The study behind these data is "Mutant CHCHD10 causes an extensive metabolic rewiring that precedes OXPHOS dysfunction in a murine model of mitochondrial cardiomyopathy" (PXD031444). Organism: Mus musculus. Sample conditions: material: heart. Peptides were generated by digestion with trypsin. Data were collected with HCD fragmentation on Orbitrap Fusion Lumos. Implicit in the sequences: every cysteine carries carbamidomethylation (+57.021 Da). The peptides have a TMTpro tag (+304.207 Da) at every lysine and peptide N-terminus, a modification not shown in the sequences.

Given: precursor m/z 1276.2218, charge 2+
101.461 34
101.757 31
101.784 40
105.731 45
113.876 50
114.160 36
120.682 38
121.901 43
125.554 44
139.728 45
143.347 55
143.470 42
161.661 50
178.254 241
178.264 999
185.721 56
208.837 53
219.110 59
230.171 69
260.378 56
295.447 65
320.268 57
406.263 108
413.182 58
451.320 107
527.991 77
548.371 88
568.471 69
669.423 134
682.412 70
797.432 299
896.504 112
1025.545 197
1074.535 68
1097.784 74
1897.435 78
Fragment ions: 406.263 -> b1, 451.320 -> y1, 669.423 -> y3, 682.412 -> b3, 797.432 -> b4, 896.504 -> b5, 1025.545 -> b6
Call: TYLDVEPITGFTLQFAK
Posterior probability: 0.90
PTMs: only the fixed ones | Elemental formula: C108[13C]14H189N21[15N]4O33 | Error: +2.3 ppm | Cleavages seen: 7 of 16 | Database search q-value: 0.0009 | Measured neutral mass: 2550.429 Da